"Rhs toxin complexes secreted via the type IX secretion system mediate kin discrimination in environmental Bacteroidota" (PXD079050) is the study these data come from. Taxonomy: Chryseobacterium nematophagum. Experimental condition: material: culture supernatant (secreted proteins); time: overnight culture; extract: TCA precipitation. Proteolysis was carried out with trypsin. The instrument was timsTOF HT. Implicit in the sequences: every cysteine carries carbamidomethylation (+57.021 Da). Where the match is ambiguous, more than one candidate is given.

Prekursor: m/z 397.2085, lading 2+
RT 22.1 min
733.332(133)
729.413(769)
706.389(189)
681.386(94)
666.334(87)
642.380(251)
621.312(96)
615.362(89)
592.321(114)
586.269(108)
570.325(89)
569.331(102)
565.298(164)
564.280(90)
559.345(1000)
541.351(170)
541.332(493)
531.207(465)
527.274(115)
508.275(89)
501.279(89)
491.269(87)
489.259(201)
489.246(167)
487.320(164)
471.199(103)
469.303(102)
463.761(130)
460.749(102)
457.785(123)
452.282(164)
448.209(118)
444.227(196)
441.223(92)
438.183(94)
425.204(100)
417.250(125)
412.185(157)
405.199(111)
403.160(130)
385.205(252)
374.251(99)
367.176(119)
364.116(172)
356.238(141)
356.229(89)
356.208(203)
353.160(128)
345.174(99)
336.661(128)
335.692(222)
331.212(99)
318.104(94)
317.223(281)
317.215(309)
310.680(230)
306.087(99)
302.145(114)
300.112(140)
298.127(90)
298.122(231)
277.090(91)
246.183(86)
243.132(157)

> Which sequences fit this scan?
SM[+15.9949]EILGK 0.95

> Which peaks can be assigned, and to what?
y5 (559.345), y5-H2O (541.332), y3 (317.215), y6-CH4SO (642.380), y6 (706.389), b3 (364.116), y6-NH3++ (345.174)

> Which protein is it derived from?
Enoyl-CoA hydratase (D1631_00790, A0A3M7TB36), residues 198 to 204; it is shared, with other genes numbering 1.